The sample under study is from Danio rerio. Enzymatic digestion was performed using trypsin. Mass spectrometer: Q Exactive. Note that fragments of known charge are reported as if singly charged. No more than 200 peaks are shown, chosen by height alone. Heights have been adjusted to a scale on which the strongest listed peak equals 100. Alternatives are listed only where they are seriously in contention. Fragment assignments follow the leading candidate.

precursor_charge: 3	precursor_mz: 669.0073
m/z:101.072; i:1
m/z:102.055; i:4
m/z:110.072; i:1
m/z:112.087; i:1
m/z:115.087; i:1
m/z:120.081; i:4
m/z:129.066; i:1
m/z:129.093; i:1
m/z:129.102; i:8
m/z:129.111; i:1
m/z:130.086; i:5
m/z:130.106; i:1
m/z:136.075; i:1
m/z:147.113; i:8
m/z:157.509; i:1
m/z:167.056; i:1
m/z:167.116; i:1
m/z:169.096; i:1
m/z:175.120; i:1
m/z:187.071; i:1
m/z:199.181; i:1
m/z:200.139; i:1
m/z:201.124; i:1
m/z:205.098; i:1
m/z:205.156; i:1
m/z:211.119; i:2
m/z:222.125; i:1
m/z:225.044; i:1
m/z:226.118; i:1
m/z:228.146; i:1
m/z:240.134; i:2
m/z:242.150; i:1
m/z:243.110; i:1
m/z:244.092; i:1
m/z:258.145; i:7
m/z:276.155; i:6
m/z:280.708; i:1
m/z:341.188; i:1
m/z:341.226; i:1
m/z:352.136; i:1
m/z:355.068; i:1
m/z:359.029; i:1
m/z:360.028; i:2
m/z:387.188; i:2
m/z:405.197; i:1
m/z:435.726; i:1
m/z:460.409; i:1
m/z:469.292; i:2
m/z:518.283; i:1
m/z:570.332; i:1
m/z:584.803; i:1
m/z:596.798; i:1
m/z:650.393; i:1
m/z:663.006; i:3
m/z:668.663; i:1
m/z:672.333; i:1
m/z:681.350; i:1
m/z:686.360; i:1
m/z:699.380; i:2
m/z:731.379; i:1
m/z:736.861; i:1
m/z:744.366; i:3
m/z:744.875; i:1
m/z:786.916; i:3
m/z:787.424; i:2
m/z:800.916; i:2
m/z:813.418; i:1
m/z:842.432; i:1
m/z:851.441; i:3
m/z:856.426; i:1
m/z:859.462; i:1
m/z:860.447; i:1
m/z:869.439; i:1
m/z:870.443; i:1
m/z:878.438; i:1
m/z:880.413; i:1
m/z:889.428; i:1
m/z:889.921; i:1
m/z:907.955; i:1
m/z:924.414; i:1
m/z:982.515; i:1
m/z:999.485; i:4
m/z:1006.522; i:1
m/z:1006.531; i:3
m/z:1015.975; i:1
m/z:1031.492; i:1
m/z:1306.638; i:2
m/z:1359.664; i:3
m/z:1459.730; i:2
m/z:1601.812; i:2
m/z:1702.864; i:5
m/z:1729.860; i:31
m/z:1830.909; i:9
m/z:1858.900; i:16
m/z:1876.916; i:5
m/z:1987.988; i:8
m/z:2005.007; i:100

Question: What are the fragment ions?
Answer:
147.11	y1+
276.16	y2+
405.20	y3+
518.28	y4+
859.46	y7+
1006.53	y8+
596.80	y10++
1306.64	y11+
228.15	b2+
341.23	b3+
469.29	b4+
570.33	b5+
699.38	b6+
813.42	b7+
870.44	b8+
435.73	b8++
999.49	b9+
1359.66	b12+
744.37	b13++
800.92	b14++
1729.86	b15+
1858.90	b16+
129.10	y1-H2O+
130.09	y1-NH3+
258.15	y2-H2O+
387.19	y3-H2O+
842.43	y7-NH3+
211.12	b2-NH3+
341.19	b6-H2O++
856.43	b15-H2O++
1830.91	a16+
663.01	parent-H2O+++
2005.01	parent+
187.07	internal GE
205.10	internal FG
242.15	internal LQ
244.09	internal EN
101.07	immonium Q
102.06	immonium E
112.09	immonium R-NH3
120.08	immonium F
130.11	y1-H2O+ isotope
744.88	b13++ isotope

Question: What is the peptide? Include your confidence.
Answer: {"ARLQTENGEFGRQLEEK": "99%"}

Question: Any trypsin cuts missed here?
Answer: 2, C-terminal to R2 and R12.